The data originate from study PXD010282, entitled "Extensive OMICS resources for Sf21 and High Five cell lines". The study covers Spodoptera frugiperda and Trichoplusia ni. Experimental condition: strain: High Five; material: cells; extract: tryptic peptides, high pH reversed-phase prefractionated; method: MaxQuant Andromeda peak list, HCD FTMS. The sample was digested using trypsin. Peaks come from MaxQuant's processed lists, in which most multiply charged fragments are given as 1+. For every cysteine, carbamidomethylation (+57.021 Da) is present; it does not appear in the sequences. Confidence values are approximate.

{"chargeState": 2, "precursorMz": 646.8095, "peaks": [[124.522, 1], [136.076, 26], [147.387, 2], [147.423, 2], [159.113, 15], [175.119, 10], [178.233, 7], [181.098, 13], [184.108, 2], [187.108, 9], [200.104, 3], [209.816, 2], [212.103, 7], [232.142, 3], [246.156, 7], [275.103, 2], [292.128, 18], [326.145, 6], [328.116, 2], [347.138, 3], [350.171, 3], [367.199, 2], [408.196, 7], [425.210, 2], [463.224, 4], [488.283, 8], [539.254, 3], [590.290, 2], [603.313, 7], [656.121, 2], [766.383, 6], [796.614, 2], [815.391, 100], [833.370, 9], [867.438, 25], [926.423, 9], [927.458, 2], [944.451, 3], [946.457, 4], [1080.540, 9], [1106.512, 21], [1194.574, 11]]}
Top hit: SVYQPDDLEAR
Assignment confidence: 0.99
Runners-up: none
Mods: none; Elemental formula: C55H85N15O21; Monoisotopic mass: 1291.6044 Da; Protein match: Probable hydroxyacid-oxoacid transhydrogenase, mitochondrial (LOC113496320, A0A7E5VSP0); Residues: 293-303; Measured neutral mass: 1291.604 Da
Assignments:
- imm(Y), 136.076
- a2, 159.113
- y1, 175.119
- b2, 187.108
- y2, 246.156
- internal-YQ, 292.128
- internal-PDD, 328.116
- b3, 350.171
- y7(2+), 408.196
- y8-H2O(2+), 463.224
- y4, 488.283
- y5, 603.313
- y7, 815.391
- y8-NH3, 926.423
- y9, 1106.512